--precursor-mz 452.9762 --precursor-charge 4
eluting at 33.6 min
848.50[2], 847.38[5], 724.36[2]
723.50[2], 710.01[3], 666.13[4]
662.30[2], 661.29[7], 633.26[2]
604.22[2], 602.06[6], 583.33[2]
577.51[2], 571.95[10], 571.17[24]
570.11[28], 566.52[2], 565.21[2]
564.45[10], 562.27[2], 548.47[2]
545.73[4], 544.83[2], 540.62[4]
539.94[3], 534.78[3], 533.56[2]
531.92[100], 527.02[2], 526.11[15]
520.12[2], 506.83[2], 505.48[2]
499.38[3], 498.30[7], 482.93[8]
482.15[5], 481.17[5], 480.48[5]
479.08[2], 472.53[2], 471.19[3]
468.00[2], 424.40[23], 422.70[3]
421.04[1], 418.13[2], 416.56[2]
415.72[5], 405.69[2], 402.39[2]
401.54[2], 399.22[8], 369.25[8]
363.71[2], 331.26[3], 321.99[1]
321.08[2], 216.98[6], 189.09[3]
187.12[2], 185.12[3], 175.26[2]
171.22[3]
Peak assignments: 369.25 = y2, 498.30 = y3, 661.29 = y4, 847.38 = y5, 424.40 = y5++, 602.06 = y8++, 666.13 = y9++, 723.50 = y10++, 482.93 = y10+++, 531.92 = y11+++, 570.11 = y12+++, 216.98 = b2, 189.09 = a2, 499.38 = y3 isotope, 662.30 = y4 isotope, 848.50 = y5 isotope
Top hit: TDFDKNKIWYEH(+57.02)R
ID confidence: high, 90%
Formula: C82H117N23O24
Matched intensity: 56%
Bonds covered: 9 of 12
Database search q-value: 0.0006
Source protein: Isocitrate dehydrogenase [NADP], mitochondrial (Idh2, P54071)
Position in protein: 276-288
Organism: Mus musculus
Neutral mass: 1807.876 Da
Order taken from the database: N6-I8, H12-R13

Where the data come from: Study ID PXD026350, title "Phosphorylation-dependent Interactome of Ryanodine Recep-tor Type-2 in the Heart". Sample organism: Mus musculus. Sample conditions: material: heart ventricle lysate. The digesting enzyme was trypsin. Mass spectrometer LTQ Orbitrap Discovery, fragmentation CID. The fragment scans are low resolution (about ±0.5 m/z).